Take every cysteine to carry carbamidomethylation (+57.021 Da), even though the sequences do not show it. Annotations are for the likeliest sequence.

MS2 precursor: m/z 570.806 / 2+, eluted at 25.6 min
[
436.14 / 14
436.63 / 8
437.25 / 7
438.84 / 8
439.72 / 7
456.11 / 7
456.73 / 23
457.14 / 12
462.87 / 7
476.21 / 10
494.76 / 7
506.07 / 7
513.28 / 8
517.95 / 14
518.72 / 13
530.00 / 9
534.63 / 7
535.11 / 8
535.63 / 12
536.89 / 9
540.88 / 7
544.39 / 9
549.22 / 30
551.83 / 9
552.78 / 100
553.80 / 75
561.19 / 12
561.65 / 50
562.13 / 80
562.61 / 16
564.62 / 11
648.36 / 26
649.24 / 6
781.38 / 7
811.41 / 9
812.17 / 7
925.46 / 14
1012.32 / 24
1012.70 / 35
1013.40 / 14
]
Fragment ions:
y4: 436.14
y5: 549.22
y6: 648.36
y7: 811.41
y8: 925.46
y9: 1012.70
b4-NH3: 476.21
prec-H2O²⁺: 562.13
y6 iso1: 649.24
Plausible peptides:
1. KSNYVLSSSR (confidence 99%)
Modifications: none | Calculated monoisotopic mass: 1139.5935 Da | Backbone bonds with an ion: 6 of 9 | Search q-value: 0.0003

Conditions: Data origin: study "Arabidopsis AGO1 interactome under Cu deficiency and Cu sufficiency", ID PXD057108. The sample was sourced from Arabidopsis thaliana. Recorded for this sample: strain: Col-0; material: seedlings; time: 12 days growth; extract: Strep-Tactin affinity purification of TST-AGO1 complexes. Digest: trypsin. For these measurements the instrument was Orbitrap Fusion and fragmentation was done by CID. Fragment masses are of low resolution, good to about 0.5 m/z.